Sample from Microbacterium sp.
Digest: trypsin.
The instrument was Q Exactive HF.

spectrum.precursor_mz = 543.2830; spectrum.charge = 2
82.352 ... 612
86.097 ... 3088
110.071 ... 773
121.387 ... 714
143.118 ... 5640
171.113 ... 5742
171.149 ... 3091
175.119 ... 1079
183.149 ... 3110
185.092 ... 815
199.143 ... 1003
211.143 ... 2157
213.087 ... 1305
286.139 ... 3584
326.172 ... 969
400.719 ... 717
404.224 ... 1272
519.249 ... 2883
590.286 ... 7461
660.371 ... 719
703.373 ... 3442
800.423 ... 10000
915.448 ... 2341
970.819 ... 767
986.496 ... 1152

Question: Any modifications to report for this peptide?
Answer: No modifications to list.

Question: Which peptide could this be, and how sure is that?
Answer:
#1 VADPLADAASR: confident

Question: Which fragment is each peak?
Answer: y8 = 800.423, y6 = 590.286, b2 = 171.113, a2 = 143.118, b3 = 286.139, y7 = 703.373, internal PL-CO = 183.149, imm. L/I = 86.097, y5 = 519.249, y9 = 915.448, internal PL = 211.143, internal DP = 213.087, y4 = 404.224, y10 = 986.496, y1 = 175.119, internal DPL = 326.172, internal DP-CO = 185.092, y8++ = 400.719

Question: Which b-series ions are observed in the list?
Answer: b2 and b3.